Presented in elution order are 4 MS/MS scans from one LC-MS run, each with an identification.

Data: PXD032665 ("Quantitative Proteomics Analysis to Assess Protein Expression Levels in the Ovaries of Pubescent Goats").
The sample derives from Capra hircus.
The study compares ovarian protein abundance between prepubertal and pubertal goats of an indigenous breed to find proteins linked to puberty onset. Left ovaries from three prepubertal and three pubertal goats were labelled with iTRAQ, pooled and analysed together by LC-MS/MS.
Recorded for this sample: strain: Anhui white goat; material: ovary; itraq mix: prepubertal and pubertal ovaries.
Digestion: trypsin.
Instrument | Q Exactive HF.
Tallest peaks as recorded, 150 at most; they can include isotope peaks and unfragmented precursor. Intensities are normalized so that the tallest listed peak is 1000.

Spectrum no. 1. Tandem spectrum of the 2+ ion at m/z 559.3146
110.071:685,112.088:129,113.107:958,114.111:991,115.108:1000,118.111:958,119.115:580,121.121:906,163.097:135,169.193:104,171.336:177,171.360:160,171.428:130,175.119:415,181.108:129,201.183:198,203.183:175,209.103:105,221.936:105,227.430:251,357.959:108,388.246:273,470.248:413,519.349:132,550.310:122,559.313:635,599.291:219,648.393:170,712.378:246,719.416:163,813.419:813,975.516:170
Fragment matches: 115.108 tag reporter, 114.111 tag reporter, 118.111 tag reporter, 113.107 tag reporter, 121.121 tag reporter, 110.071 Imm-H, 119.115 tag reporter, 175.119 y1, 470.248 y4, 712.378 y6, 599.291 y5, 648.393 b3, 719.416 b4, 519.349 b2, 112.088 Imm-R-NH3, 181.108 int. AH-CO, 550.310 prec-H2O++, 209.103 int. AH
Possible sequences: {"[+304.2054]-TIEAHSR": "high, 95%"}

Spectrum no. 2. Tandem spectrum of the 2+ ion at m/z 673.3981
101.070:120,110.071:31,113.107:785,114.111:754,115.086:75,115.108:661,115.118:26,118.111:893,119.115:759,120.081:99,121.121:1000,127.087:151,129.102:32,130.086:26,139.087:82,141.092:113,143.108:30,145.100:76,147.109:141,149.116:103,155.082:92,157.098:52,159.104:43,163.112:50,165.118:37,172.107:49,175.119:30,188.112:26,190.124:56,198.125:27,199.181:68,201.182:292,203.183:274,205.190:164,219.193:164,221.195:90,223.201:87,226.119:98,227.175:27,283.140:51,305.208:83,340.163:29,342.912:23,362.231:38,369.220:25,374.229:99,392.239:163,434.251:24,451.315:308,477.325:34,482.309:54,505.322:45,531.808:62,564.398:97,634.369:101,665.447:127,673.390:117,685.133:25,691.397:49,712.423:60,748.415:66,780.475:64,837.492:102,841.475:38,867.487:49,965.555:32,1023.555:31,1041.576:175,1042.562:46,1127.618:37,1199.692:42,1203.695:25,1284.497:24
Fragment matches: 121.121 tag reporter, 118.111 tag reporter, 113.107 tag reporter, 119.115 tag reporter, 114.111 tag reporter, 115.108 tag reporter, 451.315 y1, 392.239 b1, 634.369 b3, 305.208 tag ion, 748.415 b5, 712.423 y4, 691.397 b4, 505.322 b2, 841.475 y5, 477.325 a2, 115.118 tag reporter
Possible sequences: {"[+304.2054]-SLEGGFK[+304.2054]": "high, 95%"}

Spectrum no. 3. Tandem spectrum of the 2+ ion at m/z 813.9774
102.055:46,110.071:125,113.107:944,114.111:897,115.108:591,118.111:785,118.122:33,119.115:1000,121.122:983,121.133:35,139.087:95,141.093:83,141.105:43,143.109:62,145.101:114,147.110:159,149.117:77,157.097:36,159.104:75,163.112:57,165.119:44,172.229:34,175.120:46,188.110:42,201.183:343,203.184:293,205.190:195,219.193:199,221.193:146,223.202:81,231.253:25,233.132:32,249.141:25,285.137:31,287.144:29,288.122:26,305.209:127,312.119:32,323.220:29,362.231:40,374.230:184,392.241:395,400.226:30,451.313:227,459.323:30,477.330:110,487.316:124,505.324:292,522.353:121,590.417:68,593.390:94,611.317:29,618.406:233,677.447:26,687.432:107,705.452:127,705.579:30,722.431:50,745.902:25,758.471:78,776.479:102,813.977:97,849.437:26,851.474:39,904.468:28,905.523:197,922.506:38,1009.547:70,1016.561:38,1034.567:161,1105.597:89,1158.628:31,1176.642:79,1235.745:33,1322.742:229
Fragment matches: 119.115 tag reporter, 121.122 tag reporter, 113.107 tag reporter, 114.111 tag reporter, 118.111 tag reporter, 115.108 tag reporter, 392.241 b1, 505.324 b2, 618.406 b3, 451.313 y1, 905.523 b6, 1034.567 b7, 305.209 tag ion, 705.452 b4, 487.316 b2-H2O, 522.353 y2, 477.330 a2, 687.432 b4-H2O, 776.479 b5, 813.977 prec++, 593.390 y3, 1105.597 b8, 1176.642 b9, 758.471 b5-H2O, 1009.547 y7, 590.417 a3, 722.431 y4, 102.055 Imm-E, 851.474 y5, 1016.561 b7-H2O, 922.506 y6, 118.122 tag reporter, 1158.628 b9-H2O, 677.447 a4
Possible sequences: {"[+304.2054]-SLLSAEEAAK[+304.2054]": "very high, 99%"}

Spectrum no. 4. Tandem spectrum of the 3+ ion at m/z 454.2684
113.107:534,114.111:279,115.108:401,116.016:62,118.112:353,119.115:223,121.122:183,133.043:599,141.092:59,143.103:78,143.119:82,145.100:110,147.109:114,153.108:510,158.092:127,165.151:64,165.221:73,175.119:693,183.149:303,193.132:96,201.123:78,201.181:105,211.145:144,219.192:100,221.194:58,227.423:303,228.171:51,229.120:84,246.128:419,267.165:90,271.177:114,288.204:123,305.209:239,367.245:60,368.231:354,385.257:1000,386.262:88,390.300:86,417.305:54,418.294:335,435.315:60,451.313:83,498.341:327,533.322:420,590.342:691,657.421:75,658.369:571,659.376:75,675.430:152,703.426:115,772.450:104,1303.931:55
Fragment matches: 385.257 y3, 175.119 y1, 590.342 b3, 133.043 Imm-C(cam), 658.369 y5, 113.107 tag reporter, 533.322 b2, 115.108 tag reporter, 368.231 y3-NH3, 118.112 tag reporter, 418.294 b1, 498.341 y4, 183.149 int. IP-CO, 114.111 tag reporter, 119.115 tag reporter, 121.122 tag reporter, 675.430 a4, 211.145 int. IP, 158.092 y1-NH3, 288.204 y2, 703.426 b4, 271.177 y2-NH3, 193.132 y3++, 386.262 y3 isotope, 390.300 a1, 659.376 y5 isotope, 367.245 y3-H2O
Possible sequences: {"[+304.2054]-LDGLC[+57.0215]IPLR": "very high, 99%"}